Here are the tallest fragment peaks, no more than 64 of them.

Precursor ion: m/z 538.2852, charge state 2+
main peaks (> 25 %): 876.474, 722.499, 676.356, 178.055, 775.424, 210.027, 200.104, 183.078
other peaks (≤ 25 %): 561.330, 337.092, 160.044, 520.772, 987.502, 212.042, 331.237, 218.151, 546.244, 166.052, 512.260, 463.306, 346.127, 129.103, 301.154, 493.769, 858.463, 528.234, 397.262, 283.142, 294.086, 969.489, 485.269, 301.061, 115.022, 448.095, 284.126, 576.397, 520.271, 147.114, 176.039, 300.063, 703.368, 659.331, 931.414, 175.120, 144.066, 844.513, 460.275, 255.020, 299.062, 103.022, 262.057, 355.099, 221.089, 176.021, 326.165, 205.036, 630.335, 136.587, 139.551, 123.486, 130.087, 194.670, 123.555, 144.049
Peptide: AQTVDTEIAK
Chance of being right: 0.99
Formula: C45H78N12O18
Monoisotopic mass: 1074.5557 Da
Precursor error: +0.1 ppm
Share of listed intensity explained: 48%
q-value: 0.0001
Organism: Homo sapiens
Neutral mass: 1074.556 Da
Ions assigned: 147.114 -> y1 +K, 218.151 -> y2 +A, 331.237 -> y3 +I, 460.275 -> y4 +E, 561.330 -> y5 +T, 676.356 -> y6 +D, 775.424 -> y7 +V, 876.474 -> y8 +T, 200.104 -> b2 +AQ, 301.154 -> b3 +T, 129.103 -> y1-H2O, 130.087 -> y1-NH3, 659.331 -> y6-NH3, 858.463 -> y8-H2O, 987.502 -> y9-NH3, 493.769 -> y9-H2O²⁺, 183.078 -> b2-NH3, 283.142 -> b3-H2O, 284.126 -> b3-NH3, 346.127 -> int(DTE)

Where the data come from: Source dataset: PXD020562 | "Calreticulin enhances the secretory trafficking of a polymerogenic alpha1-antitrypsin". Sampled organism(s): Homo sapiens. Recorded for this sample: strain: Huh7.5; material: hepatoma cells; treatment: transfected with eYFP-ATZ; extract: GFP-Trap pull-down of eYFP-ATZ. Protein cleavage by trypsin. Fragmentation type: HCD.